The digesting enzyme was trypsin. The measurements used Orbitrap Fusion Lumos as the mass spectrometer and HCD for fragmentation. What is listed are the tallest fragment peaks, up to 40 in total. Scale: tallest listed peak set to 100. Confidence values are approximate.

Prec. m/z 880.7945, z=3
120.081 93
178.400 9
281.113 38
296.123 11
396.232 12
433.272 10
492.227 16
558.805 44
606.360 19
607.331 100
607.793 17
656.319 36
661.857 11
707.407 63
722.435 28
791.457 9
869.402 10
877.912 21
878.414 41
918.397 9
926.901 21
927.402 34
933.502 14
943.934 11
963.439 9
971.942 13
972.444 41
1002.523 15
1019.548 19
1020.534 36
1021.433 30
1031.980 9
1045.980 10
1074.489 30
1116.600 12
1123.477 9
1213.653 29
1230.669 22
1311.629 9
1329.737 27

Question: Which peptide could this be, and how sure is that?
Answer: (+304.21)-MGLTPESPIVPPPMS(+79.97)PSSK(+304.21) (firm, 98%)

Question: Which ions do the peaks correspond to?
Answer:
y4+	722.44
y8++	607.79
y9+	1311.63
y9++	656.32
b3+	606.36
b4+	707.41
b6+	933.50
b7+	1020.53
b9+	1230.67
b10+	1329.74
y5-H3PO4+	791.46
y5-H3PO4++	396.23
y7-H3PO4+	1019.55
y8-H3PO4+	1116.60
y8-H3PO4++	558.81
y9-H3PO4+	1213.65
y9-H3PO4++	607.33
b7-H2O+	1002.52

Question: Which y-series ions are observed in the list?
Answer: y4, y8 and y9.

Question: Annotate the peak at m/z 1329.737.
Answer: The peak at m/z 1329.737 is the ion b10+, which here means the first 10 residues (MGLTPESPIV), charge 1+.

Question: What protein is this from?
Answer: Isoform 2B of Cytoplasmic dynein 1 intermediate chain 2 (DYNC1I2, Q13409-2), residues 67 to 85.

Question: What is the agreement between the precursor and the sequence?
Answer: The theoretical m/z is 880.7940, which gives an error of +0.6 ppm.